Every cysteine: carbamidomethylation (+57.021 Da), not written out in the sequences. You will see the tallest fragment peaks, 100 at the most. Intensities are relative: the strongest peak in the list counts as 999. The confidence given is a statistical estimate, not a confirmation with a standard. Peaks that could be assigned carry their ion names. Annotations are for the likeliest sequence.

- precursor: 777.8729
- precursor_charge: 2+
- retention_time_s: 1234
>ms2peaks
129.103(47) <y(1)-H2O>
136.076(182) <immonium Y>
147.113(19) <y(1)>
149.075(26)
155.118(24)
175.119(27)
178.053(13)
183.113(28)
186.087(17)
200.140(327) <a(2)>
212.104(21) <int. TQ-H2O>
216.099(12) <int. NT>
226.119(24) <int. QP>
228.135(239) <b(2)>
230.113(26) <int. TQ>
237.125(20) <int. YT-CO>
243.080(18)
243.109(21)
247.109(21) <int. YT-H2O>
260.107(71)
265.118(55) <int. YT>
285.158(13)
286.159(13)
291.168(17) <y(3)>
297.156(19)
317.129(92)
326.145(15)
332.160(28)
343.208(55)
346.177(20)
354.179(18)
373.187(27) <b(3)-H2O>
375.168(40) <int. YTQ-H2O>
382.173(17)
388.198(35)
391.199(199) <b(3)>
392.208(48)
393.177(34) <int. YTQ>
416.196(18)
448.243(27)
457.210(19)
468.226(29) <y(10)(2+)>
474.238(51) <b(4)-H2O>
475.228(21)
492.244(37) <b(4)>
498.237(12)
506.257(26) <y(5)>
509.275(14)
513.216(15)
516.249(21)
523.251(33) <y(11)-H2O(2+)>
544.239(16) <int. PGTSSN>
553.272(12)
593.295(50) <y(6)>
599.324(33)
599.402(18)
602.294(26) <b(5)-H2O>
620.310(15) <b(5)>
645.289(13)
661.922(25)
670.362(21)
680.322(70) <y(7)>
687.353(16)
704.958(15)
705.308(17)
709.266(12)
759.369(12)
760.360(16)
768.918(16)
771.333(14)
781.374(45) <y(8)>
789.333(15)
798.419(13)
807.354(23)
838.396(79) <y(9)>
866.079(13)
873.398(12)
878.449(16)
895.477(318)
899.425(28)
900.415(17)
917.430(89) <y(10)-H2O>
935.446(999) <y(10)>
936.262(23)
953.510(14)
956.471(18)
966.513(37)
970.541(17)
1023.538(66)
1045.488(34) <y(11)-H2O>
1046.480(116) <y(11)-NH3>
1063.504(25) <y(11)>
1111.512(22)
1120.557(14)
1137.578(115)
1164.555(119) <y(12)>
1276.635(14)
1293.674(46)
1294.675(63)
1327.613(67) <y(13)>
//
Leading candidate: NLYTQPGTSSNTGSK (confident)
Chemical formula: C64H103N19O26 | Calculated monoisotopic mass: 1553.7322 Da | Mass error: -0.6 ppm

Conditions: Species: Fusarium graminearum. Recorded for this sample: extract: stress granule-enriched fraction. Cleavage enzyme: trypsin. Which instrument? Q Exactive.